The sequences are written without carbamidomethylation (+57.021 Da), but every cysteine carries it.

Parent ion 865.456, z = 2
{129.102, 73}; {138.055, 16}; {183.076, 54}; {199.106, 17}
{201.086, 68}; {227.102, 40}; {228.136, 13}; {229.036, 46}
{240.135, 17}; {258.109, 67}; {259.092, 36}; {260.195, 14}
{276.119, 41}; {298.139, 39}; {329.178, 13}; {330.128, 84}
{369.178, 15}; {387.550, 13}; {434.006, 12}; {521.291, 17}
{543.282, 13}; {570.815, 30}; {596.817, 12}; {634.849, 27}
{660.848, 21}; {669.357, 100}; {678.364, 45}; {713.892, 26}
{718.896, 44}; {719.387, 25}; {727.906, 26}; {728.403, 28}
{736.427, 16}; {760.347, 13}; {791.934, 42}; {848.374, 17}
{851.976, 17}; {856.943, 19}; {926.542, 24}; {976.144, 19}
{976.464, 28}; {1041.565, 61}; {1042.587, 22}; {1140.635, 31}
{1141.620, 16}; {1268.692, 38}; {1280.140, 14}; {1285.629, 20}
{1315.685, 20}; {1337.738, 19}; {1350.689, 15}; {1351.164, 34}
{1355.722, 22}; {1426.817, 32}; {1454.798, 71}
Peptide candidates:
  KEAASRGILDVQSVQE (confidence 0.99)
PTMs: none
Chemical formula: C72H124N22O27
Explained intensity: 56%
Bonds covered: 8 of 15
Protein match: Small VCP/p97-interacting protein (SVIP, Q8NHG7)
Location: 34-49
Species: Homo sapiens
Residues whose order the peaks leave open: K1-A3, A4-L9
Labelled peaks:
- b13-H2O++, 669.357
- b14, 1454.798
- int(EA), 201.086
- y2-H2O, 258.109
- b10, 1041.565
- int(EA-H2O), 183.076
- b13++, 678.364
- b14-H2O++, 718.896
- b15++, 791.934
- y2, 276.119
- b12, 1268.692
- y2-NH3, 259.092
- b11, 1140.635
- b11++, 570.815
- b14++ isotope, 728.403
- b12++, 634.849
- b14++, 727.906
- b14-NH3++, 719.387
- b9, 926.542
- b13, 1355.722
- parent-NH3++, 856.943
- b2-H2O, 240.135
- b10++, 521.291
- b3, 329.178
- int(VQ), 228.136

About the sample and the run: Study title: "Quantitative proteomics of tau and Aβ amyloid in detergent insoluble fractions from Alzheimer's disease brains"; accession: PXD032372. Source species: Homo sapiens. Recorded for this sample: material: frontal cortex; clinical group: Alzheimer's disease. Proteolysis was carried out with Lys-N. The mass spectrometer used was Orbitrap Eclipse, with HCD as the fragmentation method.